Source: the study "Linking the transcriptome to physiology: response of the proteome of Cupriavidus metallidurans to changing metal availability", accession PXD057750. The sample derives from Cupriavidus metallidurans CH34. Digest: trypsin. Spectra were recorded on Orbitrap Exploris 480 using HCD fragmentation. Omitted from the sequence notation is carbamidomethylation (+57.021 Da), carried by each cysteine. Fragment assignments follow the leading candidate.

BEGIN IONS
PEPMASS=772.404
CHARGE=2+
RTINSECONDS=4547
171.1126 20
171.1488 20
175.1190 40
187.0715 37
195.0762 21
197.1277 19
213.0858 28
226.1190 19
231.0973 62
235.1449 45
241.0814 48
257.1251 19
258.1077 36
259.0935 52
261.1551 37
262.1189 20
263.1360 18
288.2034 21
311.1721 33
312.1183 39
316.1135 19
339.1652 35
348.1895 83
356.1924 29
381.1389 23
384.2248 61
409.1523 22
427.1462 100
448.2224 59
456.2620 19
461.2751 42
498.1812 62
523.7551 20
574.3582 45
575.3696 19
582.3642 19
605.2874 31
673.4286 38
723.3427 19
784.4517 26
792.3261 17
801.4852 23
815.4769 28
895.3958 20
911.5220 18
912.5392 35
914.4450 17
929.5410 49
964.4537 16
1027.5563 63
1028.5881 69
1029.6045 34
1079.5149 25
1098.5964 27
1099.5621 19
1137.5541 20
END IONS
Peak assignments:
b4-H2O 427.1462
y3 348.1895
a2 231.0973
b5-H2O 498.1812
b2 259.0935
y8 929.5410
b2-H2O 241.0814
y5 574.3582
y4 461.2751
b3-H2O 312.1183
y6 673.4286
y2 261.1551
int(ADA) 258.1077
int(VQQ) 356.1924
y7-NH3 784.4517
y7 801.4852
int(EAD) 316.1135
Ranked matches: {"EEADAVQQVLLSNK": "99%"}
Chemical formula: C65H110N18O25